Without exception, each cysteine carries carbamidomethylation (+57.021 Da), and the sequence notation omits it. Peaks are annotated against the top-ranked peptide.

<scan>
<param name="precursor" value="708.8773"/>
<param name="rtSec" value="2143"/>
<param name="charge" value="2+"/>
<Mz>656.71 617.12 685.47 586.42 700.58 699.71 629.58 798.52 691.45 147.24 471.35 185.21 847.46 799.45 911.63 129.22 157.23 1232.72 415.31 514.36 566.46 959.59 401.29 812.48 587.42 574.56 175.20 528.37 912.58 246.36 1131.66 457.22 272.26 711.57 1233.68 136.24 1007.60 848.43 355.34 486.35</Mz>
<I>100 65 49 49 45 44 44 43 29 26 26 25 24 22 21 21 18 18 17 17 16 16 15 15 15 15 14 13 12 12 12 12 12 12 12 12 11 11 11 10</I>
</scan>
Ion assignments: y11^2 = 617.12 | b11^2 = 586.42 | p-H2O^2 = 699.71 | y1 = 147.24 | y8-H2O^2 = 471.35 | b2 = 185.21 | y1-H2O = 129.22 | a2 = 157.23 | y11 = 1232.72 | y10^2 = 566.46 | y8 = 959.59 | y7 = 812.48 | y5 = 574.56 | y2 = 246.36 | y10 = 1131.66 | y6 = 711.57 | y11+i = 1233.68
Likeliest peptide: LATGDFTHSQLVK (99%)
Chemical formula: C63H101N17O20
Theoretical neutral mass: 1415.7409 Da
Explained intensity: 42%
Cleavages seen: 8 of 12
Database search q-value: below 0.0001
Observed mass: 1415.740 Da

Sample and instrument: Species: Arabidopsis thaliana. The sample: material: seedlings; time: 10 days old. Cleavage enzyme: trypsin. Tandem mass spectra were obtained on Orbitrap Fusion. MS2 resolution: low (0.5 m/z tolerance).